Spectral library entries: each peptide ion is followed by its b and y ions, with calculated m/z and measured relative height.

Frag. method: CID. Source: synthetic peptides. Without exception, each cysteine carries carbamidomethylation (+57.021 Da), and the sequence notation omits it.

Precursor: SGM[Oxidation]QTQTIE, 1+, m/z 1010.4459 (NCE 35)
490.251; 6 y4,
521.202; 5 b5,
591.298; 3 y5,
649.261; 21 b6,
719.357; 2 y6,
750.309; 18 b7,
863.393; 100 b8,
866.392; 3 y7

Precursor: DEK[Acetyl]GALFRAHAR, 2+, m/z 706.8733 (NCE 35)
246.156; 1 y2,
383.215; 3 y3,
415.182; 3 b3,
435.756; 2 y7++,
454.252; 6 y4,
471.275; 1 y8++,
472.204; 2 b4,
480.251; 1 b8++,
499.786; 4 y9++,
543.241; 2 b5,
584.839; 47 y10++,
610.353; 3 y5,
619.817; 4 b11++,
649.360; 100 y11++,
757.422; 1 y6,
870.506; 2 y7,
959.495; 4 b8,
1030.532; 3 b9,
1167.591; 4 b10,
1238.628; 9 b11

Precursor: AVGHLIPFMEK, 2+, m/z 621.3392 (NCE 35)
239.642; 2 b5++,
276.155; 5 y2,
365.193; 15 b4,
407.196; 8 y3,
418.245; 2 b8++,
478.277; 40 b5,
483.765; 1 b9++,
507.776; 50 y8++,
536.286; 95 y9++,
548.286; 3 b10++,
554.264; 5 y4,
585.821; 16 y10++,
591.361; 73 b6,
651.317; 100 y5,
688.414; 2 b7,
764.401; 63 y6,
835.482; 7 b8,
877.485; 58 y7,
966.523; 10 b9,
1014.544; 3 y8,
1071.566; 12 y9,
1095.566; 16 b10

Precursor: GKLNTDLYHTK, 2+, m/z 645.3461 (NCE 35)
186.124; 9 b2,
248.160; 16 y2,
299.208; 17 b3,
385.219; 19 y3,
388.701; 1 y6++,
413.251; 5 b4,
439.224; 2 y7++,
496.246; 9 y8++,
514.298; 6 b5,
521.769; 15 b9++,
548.283; 25 y4,
552.788; 37 y9++,
572.293; 37 b10++,
616.835; 9 y10++,
629.325; 44 b6,
661.367; 45 y5,
742.409; 14 b7,
776.394; 31 y6,
877.441; 48 y7,
905.473; 26 b8,
991.484; 87 y8,
1042.532; 50 b9,
1104.568; 100 y9,
1143.579; 17 b10

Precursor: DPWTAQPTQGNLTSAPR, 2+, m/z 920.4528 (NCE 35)
272.172; 2 y2,
343.209; 2 y3,
399.166; 6 b3,
430.241; 4 y4,
472.251; 1 y9++,
500.214; 8 b4,
531.289; 6 y5,
571.251; 8 b5,
635.331; 2 y12++,
644.373; 4 y6,
670.849; 1 y13++,
699.310; 41 b6,
721.373; 2 y14++,
758.416; 2 y7,
796.362; 2 b7,
814.413; 12 y15++,
815.437; 15 y8,
862.939; 6 y16++,
897.410; 6 b8,
943.496; 4 y9,
1025.469; 6 b9,
1044.543; 3 y10,
1082.490; 1 b10,
1141.596; 100 y11,
1196.533; 2 b11,
1269.655; 20 y12,
1309.617; 4 b12,
1340.692; 11 y13,
1410.665; 3 b13,
1441.739; 8 y14,
1497.697; 2 b14,
1568.734; 6 b15

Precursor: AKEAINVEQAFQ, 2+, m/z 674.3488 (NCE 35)
200.139; 2 b2,
294.145; 27 y2,
314.177; 2 b6++,
329.182; 5 b3,
365.182; 9 y3,
400.219; 7 b4,
428.232; 3 b8++,
493.241; 19 y4,
513.303; 56 b5,
527.780; 13 b10++,
601.314; 25 b11++,
622.283; 53 y5,
627.346; 13 b6,
638.830; 6 y11++,
721.352; 13 y6,
726.414; 68 b7,
835.394; 52 y7,
855.457; 28 b8,
948.479; 9 y8,
983.516; 29 b9,
1019.516; 5 y9,
1054.553; 51 b10,
1148.558; 6 y10,
1201.621; 100 b11

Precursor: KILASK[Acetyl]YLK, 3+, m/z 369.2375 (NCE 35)
121.597; 2 b2++,
147.113; 30 y1,
212.134; 12 y3++,
213.657; 8 b4++,
242.186; 7 b2,
257.173; 7 b5++,
260.197; 30 y2,
297.186; 16 y4++,
340.703; 100 y5++,
342.226; 28 b6++,
355.270; 32 b3,
376.221; 11 y6++,
423.260; 95 y3,
426.307; 42 b4,
432.763; 19 y7++,
480.300; 29 b8++,
489.305; 12 y8++,
513.340; 16 b5,
593.366; 20 y4,
680.398; 9 y5,
683.445; 10 b6,
846.508; 4 b7

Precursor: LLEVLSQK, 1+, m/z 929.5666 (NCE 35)
275.171; 8 y2,
356.218; 38 b3,
362.203; 93 y3,
455.286; 68 b4,
475.287; 93 y4,
568.370; 47 b5,
574.356; 100 y5,
655.403; 39 b6,
703.398; 57 y6,
783.461; 39 b7,
816.483; 36 y7

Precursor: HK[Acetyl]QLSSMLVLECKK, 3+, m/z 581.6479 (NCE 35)
218.123; 2 y3++,
218.619; 2 b3++,
275.208; 5 y2,
308.172; 16 b2,
318.677; 7 b5++,
339.186; 17 y5++,
362.193; 5 b6++,
388.720; 14 y6++,
427.713; 6 b7++,
435.238; 21 y3,
436.230; 5 b3,
445.262; 15 y7++,
484.255; 27 b8++,
510.783; 16 y8++,
533.789; 14 b9++,
549.314; 46 b4,
554.299; 26 y9++,
564.281; 100 y4,
590.331; 3 b10++,
597.815; 3 y10++,
636.346; 12 b5,
654.853; 10 b11++,
677.365; 77 y5,
718.386; 26 y12++,
723.378; 32 b6,
734.868; 3 b12++,
776.433; 63 y6,
798.915; 15 b13++,
803.439; 38 y13++,
854.419; 55 b7,
889.518; 23 y7,
967.503; 36 b8,
1020.558; 2 y8,
1066.571; 12 b9,
1107.590; 3 y9,
1308.698; 3 b11,
1468.729; 1 b12

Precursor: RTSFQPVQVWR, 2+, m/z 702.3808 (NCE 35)
344.200; 31 y5++,
345.188; 6 b3,
361.198; 12 y2,
460.267; 12 y3,
492.257; 19 b4,
522.285; 12 b9++,
588.325; 12 y4,
615.325; 12 b10++,
620.315; 100 b5,
687.394; 25 y5,
784.446; 75 y6,
816.436; 38 b7,
912.505; 19 y7,
944.495; 56 b8,
1043.563; 88 b9,
1059.573; 19 y8,
1146.605; 38 y9,
1229.643; 94 b10,
1247.653; 69 y10

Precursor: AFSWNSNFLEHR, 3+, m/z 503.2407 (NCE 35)
219.113; 8 b2,
441.220; 2 y3,
451.728; 1 y7++,
492.224; 6 b4,
508.749; 2 y8++,
554.305; 1 y4,
601.789; 6 y9++,
645.305; 100 y10++,
718.839; 2 y11++

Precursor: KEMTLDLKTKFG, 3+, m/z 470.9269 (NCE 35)
195.096; 1 b3++,
223.108; 4 y2,
226.629; 1 y4++,
290.676; 5 y5++,
302.162; 2 b5++,
347.218; 100 y6++,
351.203; 2 y3,
389.185; 2 b3,
404.732; 4 y7++,
416.218; 2 b7++,
452.250; 24 y4,
461.274; 6 y8++,
480.265; 1 b8++,
511.798; 2 y9++,
530.789; 2 b9++,
577.318; 28 y10++,
580.345; 11 y5,
594.836; 6 b10++,
603.317; 3 b5,
641.839; 43 y11++,
668.371; 4 b11++,
693.429; 3 y6,
718.344; 40 b6,
808.456; 2 y7,
831.428; 3 b7

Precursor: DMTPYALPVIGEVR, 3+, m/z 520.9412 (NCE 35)
274.187; 3 y2,
287.171; 28 y5++,
348.122; 3 b3,
385.232; 83 y7++,
403.230; 10 y3,
460.251; 100 y4,
573.336; 38 y5,
672.404; 17 y6,
769.457; 8 y7,
792.360; 2 b7,
988.481; 2 b9